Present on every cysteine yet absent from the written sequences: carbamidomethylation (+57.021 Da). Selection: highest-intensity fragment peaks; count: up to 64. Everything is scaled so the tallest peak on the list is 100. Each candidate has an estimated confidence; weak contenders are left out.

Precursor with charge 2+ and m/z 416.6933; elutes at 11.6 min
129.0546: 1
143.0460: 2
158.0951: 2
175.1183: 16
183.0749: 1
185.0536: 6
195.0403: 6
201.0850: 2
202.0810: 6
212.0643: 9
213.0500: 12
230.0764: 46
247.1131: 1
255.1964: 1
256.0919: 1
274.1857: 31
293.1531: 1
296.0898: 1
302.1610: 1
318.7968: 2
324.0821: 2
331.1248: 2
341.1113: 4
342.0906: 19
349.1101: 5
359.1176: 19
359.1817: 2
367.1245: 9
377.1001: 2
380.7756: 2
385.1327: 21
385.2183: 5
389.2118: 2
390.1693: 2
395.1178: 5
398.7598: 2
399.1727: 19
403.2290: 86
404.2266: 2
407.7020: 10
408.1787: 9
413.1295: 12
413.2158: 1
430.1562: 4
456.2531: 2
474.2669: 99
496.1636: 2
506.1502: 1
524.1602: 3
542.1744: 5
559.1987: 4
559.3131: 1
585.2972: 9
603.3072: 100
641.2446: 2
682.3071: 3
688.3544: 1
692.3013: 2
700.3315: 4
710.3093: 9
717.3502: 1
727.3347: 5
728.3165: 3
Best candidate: DNEAEVR
P(correct): 0.99
Other candidates: none
Calculated monoisotopic mass: 831.3723 Da | Backbone bonds with an ion: 6 of 6 | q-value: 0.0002 | Measured neutral mass: 831.372 Da | Order taken from the database: none
Fragment matches: 175.12: y1; 183.07: internal EA-H2O; 201.09: internal EA; 202.08: a2; 212.06: b2-H2O; 213.05: b2-NH3; 230.08: b2; 274.19: y2; 293.15: y5-H2O++; 302.16: y5++; 331.12: a3; 341.11: b3-H2O; 342.09: b3-NH3; 359.12: b3; 359.18: y6++; 385.22: y3-H2O; 403.23: y3; 408.18: parent-NH3++; 413.13: b4-NH3; 430.16: b4; 456.25: y4-H2O; 474.27: y4; 542.17: b5-NH3; 559.20: b5; 585.30: y5-H2O; 603.31: y5; 641.24: b6-NH3; 700.33: y6-NH3; 717.35: y6

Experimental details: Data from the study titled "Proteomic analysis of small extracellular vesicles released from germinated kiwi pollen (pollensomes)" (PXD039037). The sample is from Actinidia chinensis. Sample conditions: material: extracellular vesicles from pollen; treatment: germinated pollen; medium: germination medium (10% sucrose, boric acid, calcium nitrate). The peptides result from digestion with trypsin. Data were collected on TripleTOF 6600.